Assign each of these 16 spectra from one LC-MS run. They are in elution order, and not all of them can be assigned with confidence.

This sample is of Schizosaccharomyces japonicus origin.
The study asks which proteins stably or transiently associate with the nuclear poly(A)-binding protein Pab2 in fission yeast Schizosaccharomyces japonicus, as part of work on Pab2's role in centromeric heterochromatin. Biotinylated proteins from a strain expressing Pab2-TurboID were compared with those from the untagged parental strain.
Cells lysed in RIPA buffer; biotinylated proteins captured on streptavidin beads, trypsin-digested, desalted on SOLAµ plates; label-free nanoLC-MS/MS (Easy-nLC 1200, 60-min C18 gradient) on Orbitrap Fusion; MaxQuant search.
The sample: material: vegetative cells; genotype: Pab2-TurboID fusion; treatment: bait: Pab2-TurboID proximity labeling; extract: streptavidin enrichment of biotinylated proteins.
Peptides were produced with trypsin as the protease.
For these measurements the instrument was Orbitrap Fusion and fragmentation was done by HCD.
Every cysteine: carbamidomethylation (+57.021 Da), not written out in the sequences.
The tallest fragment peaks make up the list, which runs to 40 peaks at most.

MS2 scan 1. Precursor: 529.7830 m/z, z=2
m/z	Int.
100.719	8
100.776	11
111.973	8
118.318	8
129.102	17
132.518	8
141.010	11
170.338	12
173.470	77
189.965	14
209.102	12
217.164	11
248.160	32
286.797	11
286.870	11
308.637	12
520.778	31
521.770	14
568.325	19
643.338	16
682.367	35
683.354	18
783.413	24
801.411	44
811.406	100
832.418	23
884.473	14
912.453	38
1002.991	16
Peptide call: TRPNVNETK [confident]
Annotation:
ion	m/z
b7	811.406
y7	801.411
b8	912.453
b6	682.367
y2	248.160
precursor-H2O^2	520.778
a7	783.413
b5	568.325
y1-H2O	129.102

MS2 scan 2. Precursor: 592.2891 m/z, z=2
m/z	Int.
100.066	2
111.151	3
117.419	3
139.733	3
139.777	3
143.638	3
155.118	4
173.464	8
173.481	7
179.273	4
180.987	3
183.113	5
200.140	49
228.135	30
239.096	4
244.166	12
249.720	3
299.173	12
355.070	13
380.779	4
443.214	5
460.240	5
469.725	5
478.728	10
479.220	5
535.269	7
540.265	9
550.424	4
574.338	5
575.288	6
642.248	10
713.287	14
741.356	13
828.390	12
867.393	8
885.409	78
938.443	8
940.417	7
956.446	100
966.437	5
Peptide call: NLAGSGSHSEPK [confident]
Annotation:
ion	m/z
y10	956.446
y9	885.409
a2	200.140
b2	228.135
y7	741.356
b3	299.173
y8	828.390
y2	244.166
y10^2	478.728
y10-H2O	938.443
y9-H2O	867.393
y11^2	535.269
b10	940.417
y4	460.240
y10-H2O^2	469.725

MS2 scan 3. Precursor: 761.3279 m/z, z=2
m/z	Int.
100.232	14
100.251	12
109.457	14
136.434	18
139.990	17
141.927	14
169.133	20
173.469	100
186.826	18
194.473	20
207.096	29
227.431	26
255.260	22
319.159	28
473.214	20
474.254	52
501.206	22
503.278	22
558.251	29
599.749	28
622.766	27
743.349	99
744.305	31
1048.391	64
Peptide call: AASEQAGEGSCPVATS [fairly confident]
Annotation:
ion	m/z
b11	1048.391
y5	474.254
b8	744.305
b6	558.251
y2	207.096

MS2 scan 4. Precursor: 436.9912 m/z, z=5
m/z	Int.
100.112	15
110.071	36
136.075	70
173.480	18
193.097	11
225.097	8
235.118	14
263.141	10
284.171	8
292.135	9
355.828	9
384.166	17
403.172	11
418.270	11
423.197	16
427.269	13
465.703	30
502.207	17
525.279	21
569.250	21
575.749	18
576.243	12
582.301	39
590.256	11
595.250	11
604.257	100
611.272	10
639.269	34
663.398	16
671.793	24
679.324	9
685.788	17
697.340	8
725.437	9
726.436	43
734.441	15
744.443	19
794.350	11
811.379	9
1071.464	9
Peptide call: HSNYHPHGYGGYNN[Deamidated]GSGPHK [fairly confident]
Annotation:
ion	m/z
b11^2	604.257
immonium Y	136.075
y6	582.301
immonium H	110.071
b5	639.269
b8^2	465.703
y5	525.279
internal-PHGYGG	569.250
b10^2	575.749
b10^3	384.166
b4	502.207
b12^2	685.788
internal-HP	235.118
b11-H2O^2	595.250
b11^3	403.172
y8-NH3	794.350
y5^2	263.141
a5	611.272
y7-H2O	679.324
y11-NH3	1071.464
y8	811.379
y2	284.171
y7	697.340
b2	225.097

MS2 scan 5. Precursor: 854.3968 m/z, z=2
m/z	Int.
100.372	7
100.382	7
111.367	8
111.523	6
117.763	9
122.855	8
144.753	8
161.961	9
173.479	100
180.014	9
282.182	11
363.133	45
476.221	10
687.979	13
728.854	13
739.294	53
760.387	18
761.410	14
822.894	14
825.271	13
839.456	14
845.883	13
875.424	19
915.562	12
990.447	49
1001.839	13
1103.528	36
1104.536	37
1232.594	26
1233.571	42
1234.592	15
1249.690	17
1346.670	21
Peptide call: M[Oxidation]SQLELDDANTDALR [fairly confident]
Annotation:
ion	m/z
y9	990.447
b3	363.133
y10 M+1	1104.536
y10	1103.528
y11	1232.594
y8	875.424
y7	760.387
y13-NH3^2	728.854
precursor-NH3^2	845.883
b4	476.221

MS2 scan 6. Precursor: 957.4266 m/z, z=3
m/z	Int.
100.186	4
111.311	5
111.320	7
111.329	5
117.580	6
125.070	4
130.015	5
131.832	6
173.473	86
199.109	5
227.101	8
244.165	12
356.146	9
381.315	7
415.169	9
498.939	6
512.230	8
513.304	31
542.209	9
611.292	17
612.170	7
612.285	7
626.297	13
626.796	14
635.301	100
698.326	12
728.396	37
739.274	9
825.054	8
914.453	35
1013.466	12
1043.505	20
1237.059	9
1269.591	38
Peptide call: GWGNPVSSEVN[Deamidated]ADSAEPEEGEGSAPATPK [leaning] or GWGNPVSSEVNADSAEPEEGEGSAPATPK as its M+1 isotope [doubtful]
Annotation (best match):
ion	m/z
y13^2	635.301
y13	1269.591
y8	728.396
y10	914.453
y5	513.304
y11	1043.505
b6	611.292
y13-NH3^2	626.796
y13-H2O^2	626.297
b10	1013.466
b7	698.326
y2	244.165
internal-PEEGE	542.209
internal-EPE	356.146
b4	415.169
internal-EP	227.101
b5	512.230
internal-TP	199.109

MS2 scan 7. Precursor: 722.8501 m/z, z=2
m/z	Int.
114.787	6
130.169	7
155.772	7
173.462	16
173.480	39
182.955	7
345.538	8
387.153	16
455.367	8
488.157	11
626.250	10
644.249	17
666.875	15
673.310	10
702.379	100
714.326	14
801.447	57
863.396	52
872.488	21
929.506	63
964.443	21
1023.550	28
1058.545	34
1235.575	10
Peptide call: VGN[Deamidated]DEGAVGEVLER [fairly confident]
Annotation:
ion	m/z
y6	702.379
y9	929.506
y7	801.447
y10	1058.545
y8	872.488
b7	644.249
b4	387.153
precursor-NH3^2	714.326
b7-H2O	626.250
y13^2	673.310

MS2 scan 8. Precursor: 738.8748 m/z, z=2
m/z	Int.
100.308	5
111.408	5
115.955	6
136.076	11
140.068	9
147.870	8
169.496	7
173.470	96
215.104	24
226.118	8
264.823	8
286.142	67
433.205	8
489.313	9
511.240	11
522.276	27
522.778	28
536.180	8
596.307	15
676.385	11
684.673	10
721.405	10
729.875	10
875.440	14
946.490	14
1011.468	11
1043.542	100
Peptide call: DVAFPAEEAQIASK as its M+1 isotope [fairly confident]
Annotation:
ion	m/z
y10	1043.542
b3	286.142
y10^2 M+1	522.778
y10^2	522.276
b2	215.104
y9	946.490

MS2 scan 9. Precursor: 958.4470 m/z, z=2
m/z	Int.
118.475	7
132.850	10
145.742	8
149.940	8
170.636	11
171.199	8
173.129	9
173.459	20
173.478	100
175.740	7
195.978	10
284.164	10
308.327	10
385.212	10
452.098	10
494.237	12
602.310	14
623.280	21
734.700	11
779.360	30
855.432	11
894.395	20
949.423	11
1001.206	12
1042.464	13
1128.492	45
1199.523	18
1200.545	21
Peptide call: TVTTAQNASFDGVEFDGR as its M+1 isotope [fairly confident]
Annotation:
ion	m/z
y10	1128.492
y7	779.360
y5	623.280
y8	894.395
y11	1199.523
b6	602.310
y4	494.237
precursor-NH3^2	949.423
b4-H2O	385.212
b3-H2O	284.164
a2	173.129

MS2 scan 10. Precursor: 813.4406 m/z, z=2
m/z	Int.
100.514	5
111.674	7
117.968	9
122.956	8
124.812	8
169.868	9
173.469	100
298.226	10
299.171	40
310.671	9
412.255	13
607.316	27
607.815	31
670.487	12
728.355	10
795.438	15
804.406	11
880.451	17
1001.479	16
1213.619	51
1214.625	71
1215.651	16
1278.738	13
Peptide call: VAQLPHVSAEVFAEK as its M+1 isotope [tentative]
Annotation:
ion	m/z
y11 M+1	1214.625
y11	1213.619
b3	299.171
y11^2 M+1	607.815
y11^2	607.316
y8	880.451
b4	412.255

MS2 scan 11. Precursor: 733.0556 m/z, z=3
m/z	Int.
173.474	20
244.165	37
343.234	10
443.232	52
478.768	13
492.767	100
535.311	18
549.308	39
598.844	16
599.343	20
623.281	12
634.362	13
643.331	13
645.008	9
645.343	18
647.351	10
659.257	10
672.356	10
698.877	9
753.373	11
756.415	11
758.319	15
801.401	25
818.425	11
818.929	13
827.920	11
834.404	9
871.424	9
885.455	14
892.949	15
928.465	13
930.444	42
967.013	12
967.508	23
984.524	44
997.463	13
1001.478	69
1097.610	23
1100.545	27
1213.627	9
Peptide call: LSHPAHIEVIVAEEEEAVPK [confident]
Annotation:
ion	m/z
b9^2	492.767
y9	1001.478
b8^2	443.232
b9	984.524
y8	930.444
b10^2	549.308
y2	244.165
y10	1100.545
y7	801.401
b10	1097.610
b11^2 M+1	599.343
b11^2	598.844
b8	885.455
b6	643.331
b12^2	634.362
b15^2	827.920
b7	756.415
y6	672.356
y3	343.234
internal-PAHIEV	647.351
y11	1213.627
b13^2	698.877

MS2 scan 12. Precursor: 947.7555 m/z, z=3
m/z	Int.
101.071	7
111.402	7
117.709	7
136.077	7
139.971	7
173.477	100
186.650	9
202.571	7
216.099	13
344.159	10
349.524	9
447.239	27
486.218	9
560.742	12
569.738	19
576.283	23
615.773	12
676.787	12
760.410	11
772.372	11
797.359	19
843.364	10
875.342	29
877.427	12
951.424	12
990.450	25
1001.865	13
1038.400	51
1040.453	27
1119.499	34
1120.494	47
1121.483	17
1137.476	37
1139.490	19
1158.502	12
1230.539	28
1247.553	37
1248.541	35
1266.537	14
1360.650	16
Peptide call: DATDKNDDYVQSQIQEDDALENWK as its M+1 isotope [fairly confident]
Annotation:
ion	m/z
b9	1038.400
y9 M+1	1120.494
b10	1137.476
y10	1247.553
y9	1119.499
b8	875.342
y10-NH3	1230.539
y3	447.239
y8	990.450
y4	576.283
b14^2	797.359
y11	1360.650
internal-QS	216.099
b12^2	676.787
y10-NH3^2	615.773
y6	760.410
internal-QSQ	344.159
internal-IQED	486.218
immonium Q	101.071
immonium Y	136.077

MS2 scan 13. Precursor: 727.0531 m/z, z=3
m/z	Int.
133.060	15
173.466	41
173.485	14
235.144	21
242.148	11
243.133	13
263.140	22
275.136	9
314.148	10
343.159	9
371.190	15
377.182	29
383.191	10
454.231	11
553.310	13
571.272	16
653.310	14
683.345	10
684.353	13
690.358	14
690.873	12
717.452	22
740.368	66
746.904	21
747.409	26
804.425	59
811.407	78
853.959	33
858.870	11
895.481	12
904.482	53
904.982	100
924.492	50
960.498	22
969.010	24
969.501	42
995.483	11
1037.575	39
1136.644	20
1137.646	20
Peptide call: AGLETVDINEVILAGGASHSPK as its M+1 isotope [confident]
Annotation:
ion	m/z
y18^2 M+1	904.982
y9	811.407
y8	740.368
y16^2	804.425
y18^2	904.482
y10	924.492
y11	1037.575
y17^2	853.959
y15^2 M+1	747.409
y19^2	969.010
y19-NH3^2	960.498
y15^2	746.904
y12 M+1	1137.646
y12	1136.644
b4	371.190
y7 M+1	684.353
internal-LE	243.133
y18-H2O^2	895.481
b5-H2O	454.231
b3	242.148
y7	683.345
internal-DIN	343.159

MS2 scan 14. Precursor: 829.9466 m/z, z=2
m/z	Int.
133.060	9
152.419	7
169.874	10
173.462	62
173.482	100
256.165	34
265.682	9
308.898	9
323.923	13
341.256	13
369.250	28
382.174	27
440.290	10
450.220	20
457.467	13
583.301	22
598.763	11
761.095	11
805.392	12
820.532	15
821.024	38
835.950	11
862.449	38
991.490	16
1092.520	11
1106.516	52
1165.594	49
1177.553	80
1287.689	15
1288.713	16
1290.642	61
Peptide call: AALILADEGIEITSDK [fairly confident]
Annotation:
ion	m/z
y11	1177.553
y12	1290.642
y10	1106.516
y8	862.449
b3	256.165
b4	369.250
y4	450.220
y9	991.490
a4	341.256

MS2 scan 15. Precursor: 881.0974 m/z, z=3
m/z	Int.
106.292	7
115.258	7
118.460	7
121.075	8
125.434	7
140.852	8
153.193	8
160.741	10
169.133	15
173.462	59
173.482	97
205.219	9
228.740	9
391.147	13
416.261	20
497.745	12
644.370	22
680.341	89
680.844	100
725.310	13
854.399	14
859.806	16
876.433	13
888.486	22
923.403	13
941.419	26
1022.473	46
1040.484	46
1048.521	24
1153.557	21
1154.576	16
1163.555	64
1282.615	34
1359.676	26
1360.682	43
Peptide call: GSIHACLDSVIEPVN[Deamidated]CMLVELQR [fairly confident]
Annotation:
ion	m/z
y11^2 M+1	680.844
y11^2	680.341
y9	1163.555
b10-H2O	1022.473
b10	1040.484
b12	1282.615
y11	1359.676
b9	941.419
y8	1048.521
y7	888.486
y5	644.370
b11	1153.557
y3	416.261
b8	854.399
b9-H2O	923.403

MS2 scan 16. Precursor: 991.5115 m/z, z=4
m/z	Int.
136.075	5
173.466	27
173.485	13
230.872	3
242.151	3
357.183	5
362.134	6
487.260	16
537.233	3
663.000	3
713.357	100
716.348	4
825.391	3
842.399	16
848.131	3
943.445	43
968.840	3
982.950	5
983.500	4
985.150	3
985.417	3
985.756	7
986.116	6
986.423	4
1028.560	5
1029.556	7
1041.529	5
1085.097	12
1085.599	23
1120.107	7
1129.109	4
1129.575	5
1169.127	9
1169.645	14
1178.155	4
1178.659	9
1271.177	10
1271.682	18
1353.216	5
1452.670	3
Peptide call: IQVNNVSPDKNELLLQHLLSVGEYESVTEPEPNTR as its M+1 isotope [fairly confident]
Annotation:
ion	m/z
y6	713.357
y8	943.445
b19^2 M+1	1085.599
b23^2 M+1	1271.682
y4	487.260
y7	842.399
b21-NH3^2	1169.645
b19^2	1085.097
b23^2	1271.177
b21^2 M+1	1178.659
b20-NH3^2	1120.107
y6^2	357.183
b18^2	1028.560
immonium Y	136.075
b21^2	1178.155
b2	242.151